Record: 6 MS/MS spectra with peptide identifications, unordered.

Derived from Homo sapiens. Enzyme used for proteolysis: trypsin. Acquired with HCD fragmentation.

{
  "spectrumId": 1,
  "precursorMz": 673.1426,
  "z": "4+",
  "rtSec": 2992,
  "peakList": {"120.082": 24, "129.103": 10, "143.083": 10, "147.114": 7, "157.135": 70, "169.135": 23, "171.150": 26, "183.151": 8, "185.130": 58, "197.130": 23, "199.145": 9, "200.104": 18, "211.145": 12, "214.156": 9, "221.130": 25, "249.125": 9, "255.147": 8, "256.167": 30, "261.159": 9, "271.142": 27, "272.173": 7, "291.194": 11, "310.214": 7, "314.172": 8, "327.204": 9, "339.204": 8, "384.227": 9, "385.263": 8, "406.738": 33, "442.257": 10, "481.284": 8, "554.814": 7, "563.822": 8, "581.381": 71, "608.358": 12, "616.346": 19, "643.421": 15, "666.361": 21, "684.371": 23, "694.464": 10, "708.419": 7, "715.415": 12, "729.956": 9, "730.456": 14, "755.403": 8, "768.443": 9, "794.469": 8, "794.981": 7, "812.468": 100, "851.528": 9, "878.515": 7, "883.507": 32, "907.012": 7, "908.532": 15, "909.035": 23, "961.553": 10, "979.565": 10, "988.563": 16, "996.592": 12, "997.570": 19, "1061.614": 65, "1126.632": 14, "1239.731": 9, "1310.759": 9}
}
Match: ALAAQLPVLPRSEVTFLAPVTRPDK - 0.90
Intensity explained: 64%
Assignments: {"147.114": "y1+", "616.346": "y5+", "715.415": "y6+", "812.468": "y7+", "406.738": "y7++", "883.507": "y8+", "442.257": "y8++", "996.592": "y9+", "907.012": "y16++", "1061.614": "y19++", "185.130": "b2+", "256.167": "b3+", "327.204": "b4+", "129.103": "y1-H2O+", "979.565": "y9-NH3+", "1126.632": "y10-NH3+", "563.822": "y10-NH3++", "157.135": "a2+", "143.083": "int. AA", "169.135": "int. PV-CO", "183.151": "int. LP-CO", "197.130": "int. PV", "200.104": "int. AQ", "211.145": "int. LP", "221.130": "int. TF-CO", "249.125": "int. TF", "271.142": "int. AAQ", "310.214": "int. LPV", "339.204": "int. QLP", "384.227": "int. LAAQ", "666.361": "int. PVTRPD", "120.082": "immonium F"}

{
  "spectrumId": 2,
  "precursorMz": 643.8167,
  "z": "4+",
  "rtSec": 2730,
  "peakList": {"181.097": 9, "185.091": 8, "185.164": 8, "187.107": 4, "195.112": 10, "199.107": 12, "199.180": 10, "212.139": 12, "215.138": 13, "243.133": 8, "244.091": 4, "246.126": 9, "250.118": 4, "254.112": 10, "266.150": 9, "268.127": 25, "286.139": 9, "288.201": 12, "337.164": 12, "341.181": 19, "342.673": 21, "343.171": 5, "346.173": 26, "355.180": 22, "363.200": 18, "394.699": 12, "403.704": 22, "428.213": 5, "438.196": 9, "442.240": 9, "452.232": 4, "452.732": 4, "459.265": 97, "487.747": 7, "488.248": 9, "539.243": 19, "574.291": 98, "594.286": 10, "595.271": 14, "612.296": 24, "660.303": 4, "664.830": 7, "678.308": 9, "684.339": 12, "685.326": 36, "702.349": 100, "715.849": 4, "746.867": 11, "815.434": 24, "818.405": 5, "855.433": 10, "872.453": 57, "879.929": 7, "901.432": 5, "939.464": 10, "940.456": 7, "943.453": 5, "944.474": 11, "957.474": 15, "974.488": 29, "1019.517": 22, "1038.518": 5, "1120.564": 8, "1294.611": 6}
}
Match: (+42.01)-M(+15.99)KEPSSPPPAPTSSTFGLQDGNLR - 0.90
Intensity explained: 60%
Assignments: {"288.201": "y2+", "459.265": "y4+", "574.291": "y5+", "702.349": "y6+", "815.434": "y7+", "872.453": "y8+", "1019.517": "y9+", "1120.564": "y10+", "746.867": "y14++", "442.240": "y4-NH3+", "684.339": "y6-H2O+", "685.326": "y6-NH3+", "342.673": "y6-H2O++", "855.433": "y8-NH3+", "428.213": "y8-NH3++", "181.097": "int. PT-H2O", "185.091": "int. PS", "195.112": "int. PP", "199.107": "int. PT", "244.091": "int. QD", "266.150": "int. PPA", "268.127": "int. PTS-H2O", "286.139": "int. PTS", "363.200": "int. PPPA"}

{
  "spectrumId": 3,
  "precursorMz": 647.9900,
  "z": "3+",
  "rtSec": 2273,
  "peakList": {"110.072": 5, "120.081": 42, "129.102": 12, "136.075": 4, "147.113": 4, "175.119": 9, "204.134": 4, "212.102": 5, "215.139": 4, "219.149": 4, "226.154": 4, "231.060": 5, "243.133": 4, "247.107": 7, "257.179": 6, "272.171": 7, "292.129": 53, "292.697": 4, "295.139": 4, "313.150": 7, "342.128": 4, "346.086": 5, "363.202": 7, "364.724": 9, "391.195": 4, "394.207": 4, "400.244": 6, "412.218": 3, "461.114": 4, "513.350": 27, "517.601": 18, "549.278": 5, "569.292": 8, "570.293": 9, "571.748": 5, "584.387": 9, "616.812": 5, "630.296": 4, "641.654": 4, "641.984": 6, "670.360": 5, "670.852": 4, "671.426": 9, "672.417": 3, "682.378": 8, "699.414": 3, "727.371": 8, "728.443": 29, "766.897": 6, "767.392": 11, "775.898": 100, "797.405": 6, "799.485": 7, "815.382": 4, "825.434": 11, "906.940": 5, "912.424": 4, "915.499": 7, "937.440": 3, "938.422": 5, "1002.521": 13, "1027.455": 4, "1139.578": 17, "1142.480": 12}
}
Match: SGFVPNTVHSSEEAVKPR with an M+1 precursor - 0.90
Intensity explained: 55%
Assignments: {"175.119": "y1+", "272.171": "y2+", "699.414": "y6+", "1002.521": "y9+", "1139.578": "y10+", "570.293": "y10++", "727.371": "y13++", "775.898": "y14++", "825.434": "y15++", "292.129": "b3+", "391.195": "b4+", "766.897": "y14-H2O++", "767.392": "y14-NH3++", "363.202": "a4+", "641.984": "p-NH3+++", "212.102": "int. PN", "226.154": "int. KP", "295.139": "int. PNT-H2O", "313.150": "int. PNT", "412.218": "int. VPNT", "549.278": "int. PNTVH", "110.072": "immonium H", "120.081": "immonium F"}

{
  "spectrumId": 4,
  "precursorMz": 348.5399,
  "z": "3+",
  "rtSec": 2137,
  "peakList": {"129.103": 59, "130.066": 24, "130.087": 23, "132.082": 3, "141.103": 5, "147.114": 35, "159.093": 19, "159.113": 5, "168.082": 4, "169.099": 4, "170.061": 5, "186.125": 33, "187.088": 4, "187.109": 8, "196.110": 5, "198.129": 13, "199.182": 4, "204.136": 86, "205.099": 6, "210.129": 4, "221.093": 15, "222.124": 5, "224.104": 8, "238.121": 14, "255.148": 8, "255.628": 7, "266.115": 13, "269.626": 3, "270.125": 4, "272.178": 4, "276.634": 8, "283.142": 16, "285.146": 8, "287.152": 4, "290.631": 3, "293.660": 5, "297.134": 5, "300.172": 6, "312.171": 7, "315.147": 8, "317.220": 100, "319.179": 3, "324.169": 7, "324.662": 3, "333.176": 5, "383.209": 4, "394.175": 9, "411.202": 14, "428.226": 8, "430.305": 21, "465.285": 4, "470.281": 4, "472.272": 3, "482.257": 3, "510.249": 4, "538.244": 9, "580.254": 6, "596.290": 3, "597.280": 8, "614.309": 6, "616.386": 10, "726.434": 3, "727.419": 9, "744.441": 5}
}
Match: NGKQWLLGK - 0.99
Intensity explained: 65%
Assignments: {"147.114": "y1+", "204.136": "y2+", "317.220": "y3+", "159.113": "y3++", "430.305": "y4+", "616.386": "y5+", "744.441": "y6+", "465.285": "y8++", "300.172": "b3+", "428.226": "b4+", "614.309": "b5+", "129.103": "y1-H2O+", "130.087": "y1-NH3+", "186.125": "y2-H2O+", "187.109": "y2-NH3+", "727.419": "y6-NH3+", "283.142": "b3-NH3+", "411.202": "b4-NH3+", "597.280": "b5-NH3+", "287.152": "int. QW-CO", "315.147": "int. QW", "470.281": "int. WLLG", "159.093": "immonium W"}

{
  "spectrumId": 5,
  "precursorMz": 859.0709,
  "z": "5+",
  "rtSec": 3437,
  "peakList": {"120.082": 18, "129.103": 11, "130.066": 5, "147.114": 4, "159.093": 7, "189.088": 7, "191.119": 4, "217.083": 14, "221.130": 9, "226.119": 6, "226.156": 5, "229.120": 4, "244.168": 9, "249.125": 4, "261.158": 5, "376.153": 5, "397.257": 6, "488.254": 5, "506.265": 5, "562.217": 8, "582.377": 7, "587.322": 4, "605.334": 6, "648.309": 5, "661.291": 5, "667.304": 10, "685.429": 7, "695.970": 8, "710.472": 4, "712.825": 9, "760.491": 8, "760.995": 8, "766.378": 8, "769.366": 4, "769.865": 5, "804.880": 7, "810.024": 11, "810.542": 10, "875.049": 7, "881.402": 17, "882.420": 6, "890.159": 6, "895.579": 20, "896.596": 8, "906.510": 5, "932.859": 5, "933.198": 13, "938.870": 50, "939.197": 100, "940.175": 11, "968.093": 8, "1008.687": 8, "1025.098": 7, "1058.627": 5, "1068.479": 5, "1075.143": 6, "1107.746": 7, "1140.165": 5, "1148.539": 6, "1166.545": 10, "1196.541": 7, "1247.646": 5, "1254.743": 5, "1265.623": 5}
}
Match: FASSIVGPYDEVVLPPQSQEVDWEVELAVVIGKKGKHIK - 0.90
Intensity explained: 56%
Assignments: {"147.114": "y1+", "397.257": "y3+", "582.377": "y5+", "710.472": "y6+", "895.579": "y8+", "1008.687": "y9+", "1107.746": "y10+", "695.970": "y13++", "760.491": "y14++", "810.024": "y15++", "1025.098": "y18++", "906.510": "y24+++", "938.870": "y25+++", "506.265": "b5+", "605.334": "b6+", "1166.545": "b11+", "1265.623": "b12+", "129.103": "y1-H2O+", "488.254": "b5-H2O+", "587.322": "b6-H2O+", "1148.539": "b11-H2O+", "191.119": "a2+", "376.153": "int. PYD", "120.082": "immonium F", "159.093": "immonium W", "760.995": "y14++ M+1", "939.197": "y25+++ M+1"}

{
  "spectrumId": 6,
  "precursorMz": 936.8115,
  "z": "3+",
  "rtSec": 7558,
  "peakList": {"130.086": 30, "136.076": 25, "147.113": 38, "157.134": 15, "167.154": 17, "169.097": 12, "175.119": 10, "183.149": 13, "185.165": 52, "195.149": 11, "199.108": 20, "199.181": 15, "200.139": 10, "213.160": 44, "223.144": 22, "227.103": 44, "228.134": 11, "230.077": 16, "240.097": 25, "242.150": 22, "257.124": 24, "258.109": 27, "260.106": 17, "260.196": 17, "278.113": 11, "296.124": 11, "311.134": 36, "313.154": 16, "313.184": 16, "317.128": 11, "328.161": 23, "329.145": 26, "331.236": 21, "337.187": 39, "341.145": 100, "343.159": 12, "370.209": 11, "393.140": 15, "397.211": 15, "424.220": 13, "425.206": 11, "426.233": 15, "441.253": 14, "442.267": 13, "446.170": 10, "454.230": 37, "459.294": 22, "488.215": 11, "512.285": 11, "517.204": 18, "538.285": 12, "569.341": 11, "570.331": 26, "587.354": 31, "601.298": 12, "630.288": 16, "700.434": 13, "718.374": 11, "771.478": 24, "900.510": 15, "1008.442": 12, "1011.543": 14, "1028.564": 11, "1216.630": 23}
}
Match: VLLDNYC(+57.02)FPENLLGMQEAIQQAIK with an M+1 precursor - 0.90
Intensity explained: 59%
Assignments: {"147.113": "y1+", "260.196": "y2+", "331.236": "y3+", "459.294": "y4+", "587.354": "y5+", "700.434": "y6+", "771.478": "y7+", "900.510": "y8+", "1028.564": "y9+", "1216.630": "y11+", "213.160": "b2+", "718.374": "b6+", "130.086": "y1-NH3+", "442.267": "y4-NH3+", "570.331": "y5-NH3+", "1011.543": "y9-NH3+", "195.149": "b2-H2O+", "538.285": "b5-NH3+", "1008.442": "b8-NH3+", "185.165": "a2+", "311.134": "int. QEA-H2O", "313.184": "int. AIQ", "317.128": "int. GMQ", "328.161": "int. QQA", "329.145": "int. QEA", "341.145": "int. PEN", "343.159": "int. LDN", "370.209": "int. IQQ", "393.140": "int. DNY", "446.170": "int. GMQE", "454.230": "int. PENL", "488.215": "int. FPEN", "136.076": "immonium Y"}